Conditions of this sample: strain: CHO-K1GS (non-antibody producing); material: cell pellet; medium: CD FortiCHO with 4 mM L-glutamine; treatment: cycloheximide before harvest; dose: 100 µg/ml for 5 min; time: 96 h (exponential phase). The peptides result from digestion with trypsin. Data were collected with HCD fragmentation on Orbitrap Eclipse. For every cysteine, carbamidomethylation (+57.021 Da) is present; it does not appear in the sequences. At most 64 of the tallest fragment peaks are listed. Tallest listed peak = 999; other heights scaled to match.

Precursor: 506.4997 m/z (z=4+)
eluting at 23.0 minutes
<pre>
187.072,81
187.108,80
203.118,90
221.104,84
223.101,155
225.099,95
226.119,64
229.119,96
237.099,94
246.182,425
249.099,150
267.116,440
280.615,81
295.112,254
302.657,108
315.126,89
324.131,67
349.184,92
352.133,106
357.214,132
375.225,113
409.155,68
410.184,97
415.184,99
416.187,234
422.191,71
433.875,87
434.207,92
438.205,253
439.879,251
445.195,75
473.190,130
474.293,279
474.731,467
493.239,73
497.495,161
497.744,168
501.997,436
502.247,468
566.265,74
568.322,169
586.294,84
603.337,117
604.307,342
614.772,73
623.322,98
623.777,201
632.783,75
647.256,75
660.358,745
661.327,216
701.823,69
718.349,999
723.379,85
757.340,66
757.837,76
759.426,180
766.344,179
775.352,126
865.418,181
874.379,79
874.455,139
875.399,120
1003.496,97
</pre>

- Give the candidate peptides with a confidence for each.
  1. EHSHSSLNKEDVGEVEVK 0.99

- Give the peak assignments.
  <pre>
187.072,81 GE internal
187.108,80 ?
203.118,90 ?
221.104,84 ?
223.101,155 ?
225.099,95 HS internal
226.119,64 ?
229.119,96 EV internal
237.099,94 b4-H2O^2
246.182,425 y2
249.099,150 b2-H2O
267.116,440 ?
280.615,81 b5-H2O^2
295.112,254 ?
302.657,108 ?
315.126,89 ?
324.131,67 b6-H2O^2
349.184,92 ?
352.133,106 ?
357.214,132 y3-H2O
375.225,113 y3
409.155,68 ?
410.184,97 ?
415.184,99 GEVE internal
416.187,234 ?
422.191,71 b11^3
433.875,87 ?
434.207,92 ?
438.205,253 ?
439.879,251 ?
445.195,75 ?
473.190,130 b4-H2O
474.293,279 y4
474.731,467 ?
493.239,73 ?
497.495,161 ?
497.744,168 ?
501.997,436 prec-H2O^4
502.247,468 y9^2
566.265,74 b10-H2O^2
568.322,169 ?
586.294,84 y16^3
603.337,117 y5
604.307,342 ?
614.772,73 ?
623.322,98 y11^2
623.777,201 b11-H2O^2
632.783,75 b11^2
647.256,75 b6-H2O
660.358,745 y6
661.327,216 ?
701.823,69 b13-H2O^2
718.349,999 ?
723.379,85 y13^2
757.340,66 ?
757.837,76 ?
759.426,180 y7
766.344,179 b14-H2O^2
775.352,126 b14^2
865.418,181 ?
874.379,79 b8-H2O
874.455,139 y8
875.399,120 ?
1003.496,97 y9
</pre>

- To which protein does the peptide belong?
  Protein AHNAK2 isoform X2 (Ahnak2, A0A9J7FZR3), residues 378 to 395; the same sequence is also encoded elsewhere (other genes: 1).